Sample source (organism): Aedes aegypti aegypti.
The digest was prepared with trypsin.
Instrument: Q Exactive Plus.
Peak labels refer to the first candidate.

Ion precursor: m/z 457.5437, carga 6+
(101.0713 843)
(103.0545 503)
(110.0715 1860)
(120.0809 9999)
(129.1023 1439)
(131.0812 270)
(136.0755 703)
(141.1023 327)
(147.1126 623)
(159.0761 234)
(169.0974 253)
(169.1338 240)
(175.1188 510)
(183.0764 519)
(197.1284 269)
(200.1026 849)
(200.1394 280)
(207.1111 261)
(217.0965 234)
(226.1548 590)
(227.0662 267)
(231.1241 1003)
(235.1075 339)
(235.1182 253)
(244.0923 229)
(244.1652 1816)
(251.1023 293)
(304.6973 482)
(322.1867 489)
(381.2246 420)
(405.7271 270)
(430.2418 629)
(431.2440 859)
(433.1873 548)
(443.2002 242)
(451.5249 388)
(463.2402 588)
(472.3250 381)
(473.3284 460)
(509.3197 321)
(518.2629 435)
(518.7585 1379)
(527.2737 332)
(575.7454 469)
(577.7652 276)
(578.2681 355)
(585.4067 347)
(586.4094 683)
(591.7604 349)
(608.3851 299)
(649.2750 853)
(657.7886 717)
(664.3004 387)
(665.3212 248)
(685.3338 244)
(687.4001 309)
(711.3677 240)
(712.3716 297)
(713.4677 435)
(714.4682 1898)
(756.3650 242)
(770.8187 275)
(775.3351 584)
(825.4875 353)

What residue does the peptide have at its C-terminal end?
Lysine (K).

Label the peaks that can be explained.
147.11  y1
244.17  y2
381.22  y3
509.32  y4
608.39  y5
304.70  y5^2
405.73  y7^2
463.24  y8^2
527.27  y9^2
235.11  b2
443.20  b4
591.76  b10^2
649.28  b11^2
433.19  b11^3
770.82  b13^2
129.10  y1-H2O
226.15  y2-H2O
518.26  y9-H2O^2
518.76  y9-NH3^2
217.10  b2-H2O
207.11  a2
131.08  int(SA-CO)
159.08  int(SA)
235.12  int(HP)
244.09  int(DQ)
101.07  imm Q
110.07  imm H
120.08  imm F
136.08  imm Y

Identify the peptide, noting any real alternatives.
FSAHYKEGDFDQDFQDSDVKHPK (prob. 0.99)

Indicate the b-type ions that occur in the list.
b2, b4, b10, b11 and b13.